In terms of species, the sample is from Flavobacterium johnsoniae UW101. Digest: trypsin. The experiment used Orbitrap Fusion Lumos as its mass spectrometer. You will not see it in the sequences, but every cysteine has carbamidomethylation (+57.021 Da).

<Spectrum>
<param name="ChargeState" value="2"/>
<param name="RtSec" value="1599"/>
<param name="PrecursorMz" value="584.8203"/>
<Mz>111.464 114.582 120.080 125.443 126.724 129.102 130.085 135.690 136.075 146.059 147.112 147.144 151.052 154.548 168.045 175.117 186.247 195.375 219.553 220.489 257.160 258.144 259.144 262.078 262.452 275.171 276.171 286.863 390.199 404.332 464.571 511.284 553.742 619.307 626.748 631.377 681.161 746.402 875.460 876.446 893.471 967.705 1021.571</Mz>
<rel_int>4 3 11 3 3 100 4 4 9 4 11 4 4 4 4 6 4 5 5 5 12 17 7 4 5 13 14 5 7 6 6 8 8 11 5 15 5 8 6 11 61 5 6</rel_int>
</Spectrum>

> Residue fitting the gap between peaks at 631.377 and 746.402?
The observed gap, 115.025, agrees with the residue mass of aspartate (D), 115.027.

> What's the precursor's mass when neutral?
The expression (m/z − 1.00728) × 2 evaluates to 1167.626 Da.

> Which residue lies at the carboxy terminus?
K = lysine.

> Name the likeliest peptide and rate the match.
FKFDLKDQK, confident

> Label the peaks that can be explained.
{"y1-H2O": 129.102, "y7": 893.471, "y2-NH3": 258.144, "y5": 631.377, "b2": 276.171, "y2": 275.171, "y2-H2O": 257.160, "imm(F)": 120.080, "y1": 147.112, "y6": 746.402, "y8 2+": 511.284, "b2-NH3": 259.144, "y3": 390.199, "y7-H2O": 875.460, "y8": 1021.571, "y1-NH3": 130.085}

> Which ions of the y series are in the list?
y1, y2, y3, y5, y6, y7 and y8.